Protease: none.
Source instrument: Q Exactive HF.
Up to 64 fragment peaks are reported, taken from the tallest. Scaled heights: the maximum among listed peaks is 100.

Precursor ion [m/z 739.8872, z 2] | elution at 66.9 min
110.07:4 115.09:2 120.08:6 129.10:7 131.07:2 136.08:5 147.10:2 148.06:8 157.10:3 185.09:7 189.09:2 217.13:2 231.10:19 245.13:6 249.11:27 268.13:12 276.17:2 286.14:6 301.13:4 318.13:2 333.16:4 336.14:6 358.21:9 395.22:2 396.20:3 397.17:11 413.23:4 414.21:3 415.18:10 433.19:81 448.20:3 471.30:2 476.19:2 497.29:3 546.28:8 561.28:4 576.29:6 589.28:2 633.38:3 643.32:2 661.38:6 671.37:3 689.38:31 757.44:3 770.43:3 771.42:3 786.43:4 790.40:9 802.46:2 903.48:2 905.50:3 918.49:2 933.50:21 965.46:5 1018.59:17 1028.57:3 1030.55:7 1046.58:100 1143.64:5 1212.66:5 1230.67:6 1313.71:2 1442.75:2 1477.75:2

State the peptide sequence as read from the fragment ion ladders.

At charge 2+, a precursor m/z of 739.8872 gives a neutral mass of 1477.760 Da.

y ladder, read from the C-terminal end, beginning with water plus a proton (19.018):
y1 148.06: +129.04 = E
y2 249.11: +101.05 = T
y3 336.14: +87.03 = S
y4 433.19: +97.05 = P
y5 546.28: +113.09 = L/I
y7 790.40: +244.12 = a gap that fits F + P, or L/I + M (order open)
y8 903.48: +113.08 = L/I
Intact peptide (MH+) less the final y ion: 575.29 = unidentified residues

We read the b series from the N-terminus, starting from a proton (1.007):
b2 276.17: +275.16 = a gap that fits F + K (order open)
b3 413.23: +137.06 = H
b4 576.29: +163.06 = Y
b5 689.38: +113.09 = L/I
b6 786.43: +97.05 = P
b7 933.50: +147.07 = F
b8 1046.58: +113.08 = L/I
b9 1143.64: +97.06 = P
b10 1230.67: +87.03 = S
Step from the last b ion to MH+ less water: 230.09 = a gap that fits E + T (order open)

Result: [gap 275.16]HYLPFLPSTE, incomplete where a mass is shown. L stands for leucine or isoleucine, which have the same mass.

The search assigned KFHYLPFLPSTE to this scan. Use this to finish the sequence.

- KF: calculated 275.163, observed 275.16
Peptide mass: 1477.761 Da (calculated).

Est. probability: 99%
Annotation:
H immonium: 110.07
F immonium: 120.08
Y immonium: 136.08
y1: 148.06
int(PS-CO): 157.10
int(PS): 185.09
int(ST): 189.09
int(PF-CO): 217.13
y2-H2O: 231.10
int(PF): 245.13
y2: 249.11
int(PST-H2O): 268.13
b2: 276.17
int(PST): 286.14
int(HY): 301.13
y3-H2O: 318.13
y3: 336.14
int(LPF): 358.21
b3-H2O: 395.22
b3-NH3: 396.20
b3: 413.23
int(HYL): 414.21
y4-H2O: 415.18
y4: 433.19
int(FHY): 448.20
int(LPFL): 471.30
y5: 546.28
int(FHYL): 561.28
b4: 576.29
a5: 661.38
b5-H2O: 671.37
b5: 689.38
b6: 786.43
y7: 790.40
y8: 903.48
a7: 905.50
b7: 933.50
a8: 1018.59
b8-H2O: 1028.57
b8: 1046.58
b9: 1143.64
b10-H2O: 1212.66
b10: 1230.67
b11-H2O: 1313.71